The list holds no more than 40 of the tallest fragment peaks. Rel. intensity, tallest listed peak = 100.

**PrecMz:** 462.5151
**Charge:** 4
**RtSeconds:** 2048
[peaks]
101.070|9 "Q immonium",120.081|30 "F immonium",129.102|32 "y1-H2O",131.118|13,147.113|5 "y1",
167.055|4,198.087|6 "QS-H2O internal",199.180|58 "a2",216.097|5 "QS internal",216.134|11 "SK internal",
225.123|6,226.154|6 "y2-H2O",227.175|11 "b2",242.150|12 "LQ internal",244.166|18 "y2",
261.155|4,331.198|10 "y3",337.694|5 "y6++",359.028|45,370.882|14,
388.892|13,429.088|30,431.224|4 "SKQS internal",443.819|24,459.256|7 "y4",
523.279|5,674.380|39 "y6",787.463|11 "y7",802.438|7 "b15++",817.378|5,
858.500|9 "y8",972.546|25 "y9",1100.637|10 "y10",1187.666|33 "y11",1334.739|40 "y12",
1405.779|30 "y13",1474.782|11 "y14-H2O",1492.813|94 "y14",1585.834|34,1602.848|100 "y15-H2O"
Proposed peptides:
  LLQSAFSKNALSKQSPK, probability 99%
Modified residues: none
Calculated monoisotopic mass: 1846.0312 Da
Precursor error: +0.0 ppm
Matched intensity: 76%
Cleavages seen: 14 of 16
Order not shown by the fragments: S12-K13

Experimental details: The study covers Homo sapiens and Mus musculus. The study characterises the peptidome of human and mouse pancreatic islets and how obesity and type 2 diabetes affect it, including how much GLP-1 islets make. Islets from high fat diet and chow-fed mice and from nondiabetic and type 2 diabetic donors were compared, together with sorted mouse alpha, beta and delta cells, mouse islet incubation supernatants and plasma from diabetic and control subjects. The experiment did not involve protease digestion of the sample. What were the spectra measured on? Q Exactive.